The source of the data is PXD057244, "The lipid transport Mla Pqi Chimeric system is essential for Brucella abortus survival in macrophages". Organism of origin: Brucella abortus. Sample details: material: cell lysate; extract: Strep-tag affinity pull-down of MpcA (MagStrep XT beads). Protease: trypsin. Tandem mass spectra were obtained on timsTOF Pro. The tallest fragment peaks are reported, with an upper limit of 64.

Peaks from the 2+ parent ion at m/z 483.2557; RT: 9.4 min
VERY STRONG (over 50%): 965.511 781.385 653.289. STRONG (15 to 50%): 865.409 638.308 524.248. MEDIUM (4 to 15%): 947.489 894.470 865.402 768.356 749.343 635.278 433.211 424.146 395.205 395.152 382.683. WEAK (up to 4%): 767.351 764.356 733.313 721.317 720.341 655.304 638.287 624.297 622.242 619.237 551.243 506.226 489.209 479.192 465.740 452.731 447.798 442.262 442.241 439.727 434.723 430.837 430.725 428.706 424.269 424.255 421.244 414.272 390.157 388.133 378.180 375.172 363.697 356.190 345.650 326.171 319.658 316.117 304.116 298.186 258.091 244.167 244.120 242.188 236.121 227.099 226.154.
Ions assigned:
mz,ion
395.21,y3 +GYR
524.25,y4 +E
653.29,y5 +E
781.39,y6 +K
894.47,y7 +L
378.18,y3-NH3
635.28,y5-H2O
764.36,y6-NH3
382.68,y6-NH3++
424.26,b4-H2O
965.51,parent
242.19,int LK
Best candidate: ALKEEGYR (0.99)
Mods: none; Molecular formula: C42H68N12O14; Error: -1.0 ppm; Bonds covered: 5 of 7; From protein: Carbamoyl phosphate synthase large chain (carB, Q57C24); Location: 36-43; Measured neutral mass: 964.497 Da; Stretches of unproven order: G6-R8